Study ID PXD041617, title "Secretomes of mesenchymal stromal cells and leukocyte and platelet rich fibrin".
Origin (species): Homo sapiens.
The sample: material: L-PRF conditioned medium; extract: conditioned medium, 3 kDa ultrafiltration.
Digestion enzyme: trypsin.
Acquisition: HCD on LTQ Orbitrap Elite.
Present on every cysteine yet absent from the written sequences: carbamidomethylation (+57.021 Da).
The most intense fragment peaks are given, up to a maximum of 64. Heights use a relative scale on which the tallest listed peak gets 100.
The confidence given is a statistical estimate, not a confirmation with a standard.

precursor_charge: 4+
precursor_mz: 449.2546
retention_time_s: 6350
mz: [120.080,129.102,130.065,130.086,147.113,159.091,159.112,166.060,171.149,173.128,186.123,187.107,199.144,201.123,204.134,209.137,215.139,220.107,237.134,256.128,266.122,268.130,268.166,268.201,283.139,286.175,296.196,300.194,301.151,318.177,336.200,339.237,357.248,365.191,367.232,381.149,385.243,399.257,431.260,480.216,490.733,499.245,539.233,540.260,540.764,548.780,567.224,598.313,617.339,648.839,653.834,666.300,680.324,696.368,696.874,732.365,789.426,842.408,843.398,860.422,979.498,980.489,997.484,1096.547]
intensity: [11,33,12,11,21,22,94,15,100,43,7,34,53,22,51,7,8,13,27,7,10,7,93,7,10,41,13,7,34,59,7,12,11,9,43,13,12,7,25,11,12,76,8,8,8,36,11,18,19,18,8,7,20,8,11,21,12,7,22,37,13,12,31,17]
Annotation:
y1: 147.11
y2: 204.13
y3: 318.18
y4: 431.26
y5: 617.34
y6: 732.37
y7: 860.42
y8: 997.48
y8++: 499.25
y9: 1096.55
y9++: 548.78
y10++: 598.31
y11++: 648.84
b2: 199.14
b3: 286.18
b4: 385.24
y1-H2O: 129.10
y1-NH3: 130.09
y2-H2O: 186.12
y2-NH3: 187.11
y3-NH3: 301.15
y7-H2O: 842.41
y7-NH3: 843.40
y8-NH3++: 490.73
y9-NH3++: 540.26
y12-H2O++: 696.37
y14-H2O++: 789.43
b3-H2O: 268.17
b4-H2O: 367.23
a2: 171.15
a4: 357.25
int. TV-CO: 173.13
int. TV: 201.12
int. VH-CO: 209.14
int. LT: 215.14
int. VH: 237.13
int. HQ: 266.12
int. SVL: 300.19
int. VVH: 336.20
int. VHQ: 365.19
int. HQD: 381.15
int. VSVL: 399.26
int. VHQD: 480.22
immonium W: 159.09
y9-NH3++ 13C: 540.76
y12-H2O++ 13C: 696.87
Top candidate: VVSVLTVVHQDWLNGK
Confidence: very strong
PTMs: none; Molecular formula: C82H132N22O23; Calculated monoisotopic mass: 1792.9836 Da; Cleavages seen: 14 of 15; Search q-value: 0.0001; Organism: Homo sapiens; Measured neutral mass: 1792.989 Da